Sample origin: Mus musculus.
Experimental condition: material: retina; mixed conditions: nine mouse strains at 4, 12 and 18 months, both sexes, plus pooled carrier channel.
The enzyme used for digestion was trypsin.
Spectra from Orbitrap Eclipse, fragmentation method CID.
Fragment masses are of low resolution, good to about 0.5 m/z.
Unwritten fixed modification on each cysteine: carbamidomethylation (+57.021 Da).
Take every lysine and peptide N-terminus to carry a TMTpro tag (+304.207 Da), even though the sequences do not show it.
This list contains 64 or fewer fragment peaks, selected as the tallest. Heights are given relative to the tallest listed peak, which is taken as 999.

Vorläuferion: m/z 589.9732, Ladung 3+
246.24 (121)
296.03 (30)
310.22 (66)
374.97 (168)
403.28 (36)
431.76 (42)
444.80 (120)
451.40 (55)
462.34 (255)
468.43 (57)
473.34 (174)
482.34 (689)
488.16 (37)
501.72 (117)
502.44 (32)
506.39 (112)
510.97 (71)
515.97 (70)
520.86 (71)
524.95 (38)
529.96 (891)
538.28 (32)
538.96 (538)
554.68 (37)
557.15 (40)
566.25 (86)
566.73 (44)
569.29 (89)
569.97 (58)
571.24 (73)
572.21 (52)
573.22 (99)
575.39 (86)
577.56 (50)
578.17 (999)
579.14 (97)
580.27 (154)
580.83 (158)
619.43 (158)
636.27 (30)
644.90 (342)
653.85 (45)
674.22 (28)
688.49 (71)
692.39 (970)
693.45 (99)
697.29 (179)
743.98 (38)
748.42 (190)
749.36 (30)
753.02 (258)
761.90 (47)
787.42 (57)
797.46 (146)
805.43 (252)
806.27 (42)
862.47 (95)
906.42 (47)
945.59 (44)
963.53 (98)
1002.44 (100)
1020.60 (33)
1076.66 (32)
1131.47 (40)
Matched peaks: y2 (246.24) | b4++ (374.97) | y7++ (403.28) | y8-H2O++ (444.80) | y4 (462.34) | b6-H2O++ (473.34) | b6++ (482.34) | b2 (506.39) | y9++ (510.97) | b7-H2O++ (529.96) | b7++ (538.96) | y5-H2O (573.22) | y10++ (575.39) | b3 (619.43) | b9-H2O++ (644.90) | b9++ (653.85) | b10-H2O++ (688.49) | y6 (692.39) | y6 isotope (693.45) | b10++ (697.29) | b4 (748.42) | b4 isotope (749.36) | b11-H2O++ (753.02) | b11++ (761.90) | y7-H2O (787.42) | b12++ (797.46) | y7 (805.43) | y7 isotope (806.27) | b5 (862.47) | y8 (906.42) | b6-H2O (945.59) | b6 (963.53) | y9 (1020.60) | b7 (1076.66)
Shortlist: {"NSLENTLTESEAR": "confident, 99%"}
PTMs: only the fixed ones | Chemical formula: C66[13C]7H123N19[15N]2O29 | Calculated mass: 1766.8971 Da | Precursor mass error: +0.4 ppm | Share of listed intensity explained: 70% | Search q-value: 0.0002 | Measured neutral mass: 1766.898 Da | Residues the ladder does not order: N1-S2, T8-E9